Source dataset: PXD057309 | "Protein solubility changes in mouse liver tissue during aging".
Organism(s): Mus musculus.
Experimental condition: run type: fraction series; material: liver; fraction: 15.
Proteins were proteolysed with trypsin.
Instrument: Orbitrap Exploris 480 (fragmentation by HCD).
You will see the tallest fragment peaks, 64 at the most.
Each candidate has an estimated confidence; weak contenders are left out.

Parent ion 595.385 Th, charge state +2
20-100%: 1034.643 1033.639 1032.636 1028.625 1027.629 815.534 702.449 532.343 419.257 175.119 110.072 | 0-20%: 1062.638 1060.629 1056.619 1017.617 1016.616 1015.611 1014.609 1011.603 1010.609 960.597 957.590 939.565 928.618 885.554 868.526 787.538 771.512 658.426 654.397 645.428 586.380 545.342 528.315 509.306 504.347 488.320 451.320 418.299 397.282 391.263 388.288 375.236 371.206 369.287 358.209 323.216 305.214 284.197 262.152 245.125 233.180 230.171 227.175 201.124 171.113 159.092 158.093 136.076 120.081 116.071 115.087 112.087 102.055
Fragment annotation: y(1) (175.119) | y(2) (262.152) | y(3) (375.236) | y(4) (488.320) | y(5) (545.342) | y(6) (658.426) | y(7) (771.512) | b(1) (419.257) | b(2) (532.343) | b(3) (645.428) | b(4) (702.449) | b(5) (815.534) | b(6) (928.618) | y(1)-NH3 (158.093) | y(2)-NH3 (245.125) | y(3)-NH3 (358.209) | y(5)-NH3 (528.315) | a(1) (391.263) | a(2) (504.347) | a(5) (787.538) | precursor-H2O^2+ (586.380) | internal ILG (284.197) | internal ILGI (397.282) | imm R-NH3 (112.087) | cleaved tag (305.214)
Suggested sequence: (tmtpro)-NILGILSR
Probability correct: 99%
Other possibilities: none found
Mods: a TMTpro tag on the N-terminus
Calculated mass: 1188.7515 Da
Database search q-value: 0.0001
Organism: Mus musculus
Precursor neutral mass: 1188.755 Da